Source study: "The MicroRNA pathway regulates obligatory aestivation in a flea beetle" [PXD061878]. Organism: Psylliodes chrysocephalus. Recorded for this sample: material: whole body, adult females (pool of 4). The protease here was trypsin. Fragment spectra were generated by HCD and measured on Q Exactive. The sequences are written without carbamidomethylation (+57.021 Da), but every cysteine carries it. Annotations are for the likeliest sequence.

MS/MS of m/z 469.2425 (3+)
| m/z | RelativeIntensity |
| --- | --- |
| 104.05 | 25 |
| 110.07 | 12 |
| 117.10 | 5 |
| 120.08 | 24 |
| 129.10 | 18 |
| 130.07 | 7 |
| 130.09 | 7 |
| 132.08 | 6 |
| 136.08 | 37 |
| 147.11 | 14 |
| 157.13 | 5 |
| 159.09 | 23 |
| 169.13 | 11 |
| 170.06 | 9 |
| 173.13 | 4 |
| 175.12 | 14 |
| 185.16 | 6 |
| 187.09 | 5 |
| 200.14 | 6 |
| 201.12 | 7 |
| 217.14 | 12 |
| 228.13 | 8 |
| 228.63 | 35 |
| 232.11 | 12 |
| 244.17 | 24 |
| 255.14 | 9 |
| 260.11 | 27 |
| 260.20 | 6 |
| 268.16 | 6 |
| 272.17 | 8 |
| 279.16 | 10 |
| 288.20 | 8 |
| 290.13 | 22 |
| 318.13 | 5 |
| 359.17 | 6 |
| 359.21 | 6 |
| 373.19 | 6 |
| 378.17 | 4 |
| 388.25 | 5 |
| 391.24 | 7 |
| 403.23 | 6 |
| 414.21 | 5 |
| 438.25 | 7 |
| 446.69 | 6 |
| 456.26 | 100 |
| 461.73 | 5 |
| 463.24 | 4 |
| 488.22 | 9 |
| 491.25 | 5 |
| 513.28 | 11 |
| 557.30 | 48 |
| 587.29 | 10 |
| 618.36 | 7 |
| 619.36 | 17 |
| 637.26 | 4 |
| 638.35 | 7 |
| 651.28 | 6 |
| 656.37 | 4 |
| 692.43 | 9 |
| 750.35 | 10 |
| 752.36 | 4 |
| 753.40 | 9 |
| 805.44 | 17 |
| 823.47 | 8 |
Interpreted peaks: 136.08 imm(Y); 173.13 int VT-CO; 175.12 y1; 201.12 int VT; 228.63 y4++; 232.11 a2; 255.14 y2-NH3; 260.11 b2; 272.17 y2; 279.16 y5++; 359.21 y3; 373.19 int CVL; 378.17 int DYV; 438.25 y4-H2O; 456.26 y4; 488.22 int CVLD; 491.25 int VLDY; 557.30 y5; 587.29 b5; 656.37 y6; 750.35 b6
Peptide: VCVLDYVTPSPR [99%]
Mods: only the fixed ones
Calculated mass: 1404.7071 Da
Precursor mass error: -1.0 ppm
Matched intensity: 47%
Bonds covered: 8 of 11
Species: Psylliodes chrysocephalus
Order not shown by the fragments: V1-C2, V3-D5